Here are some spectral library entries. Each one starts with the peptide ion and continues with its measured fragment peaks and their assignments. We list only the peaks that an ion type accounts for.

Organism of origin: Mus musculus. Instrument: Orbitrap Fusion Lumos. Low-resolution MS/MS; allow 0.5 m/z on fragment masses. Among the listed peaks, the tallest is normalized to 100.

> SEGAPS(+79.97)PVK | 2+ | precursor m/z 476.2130
mz 735.23 intens 16 <y7>
mz 638.27 intens 27 <y7-H3PO4 isotope>
mz 637.35 intens 74 <y7-H3PO4>
mz 607.26 intens 16 <y5>
mz 509.30 intens 85 <y5-H3PO4>
mz 343.15 intens 30 <y3>
mz 304.18 intens 17 <y5^2>
mz 274.07 intens 46 <b3>
mz 217.08 intens 50 <b2>
mz 189.12 intens 100 <a2>
mz 147.08 intens 39 <y1>
mz 129.12 intens 25 <y1-H2O>
Conf.: high

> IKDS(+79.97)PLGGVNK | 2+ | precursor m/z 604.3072
mz 966.31 intens 8 <y9>
mz 948.31 intens 6 <y9-H2O>
mz 869.48 intens 13 <y9-H3PO4 isotope>
mz 868.43 intens 45 <y9-H3PO4>
mz 851.30 intens 11 <y8>
mz 849.34 intens 6 <b9-H3PO4>
mz 753.30 intens 17 <y8-H3PO4>
mz 685.35 intens 6 <y7 isotope>
mz 684.39 intens 32 <y7>
mz 587.25 intens 8 <y6>
mz 555.45 intens 21 <parent-H3PO4^2>
mz 547.72 intens 8 <y10^2>
mz 498.85 intens 18 <y10-H3PO4^2>
mz 475.14 intens 7 <y5 isotope>
mz 474.15 intens 19 <y5>
mz 426.19 intens 12 <b4-H3PO4>
mz 417.17 intens 10 <y4>
mz 261.07 intens 19 <y2>
mz 244.13 intens 21 <y2-NH3>
mz 242.19 intens 9 <b2>
mz 225.13 intens 6 <b2-NH3>
mz 214.11 intens 5 <a2>
mz 147.10 intens 12 <y1>
mz 129.04 intens 100 <y1-H2O>
Conf.: high

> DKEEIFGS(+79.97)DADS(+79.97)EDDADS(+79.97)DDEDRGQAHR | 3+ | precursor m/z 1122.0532
mz 1144.39 intens 27 <a10>
mz 1092.41 intens 34 <b19-H3PO4^2>
mz 1034.93 intens 41 <b18-H3PO4^2>
mz 950.48 intens 26 <y8-H2O>
mz 906.82 intens 39 <y16-H3PO4^2 or b15^2>
mz 833.57 intens 39 <y14^2>
mz 785.12 intens 36 <y14-H3PO4^2>
mz 776.59 intens 23 <y13^2>
mz 727.61 intens 100 <b12^2 or y13-H3PO4^2>
mz 634.41 intens 39 <y11-H3PO4^2>
mz 568.12 intens 27 <y5>
mz 556.51 intens 32 <y14^3>
mz 502.09 intens 51 <b4>
mz 373.12 intens 44 <b3>
mz 362.81 intens 30 <y6^2>
mz 244.15 intens 40 <b2>
mz 226.11 intens 56 <b2-H2O>
mz 175.06 intens 48 <y1>
Conf.: high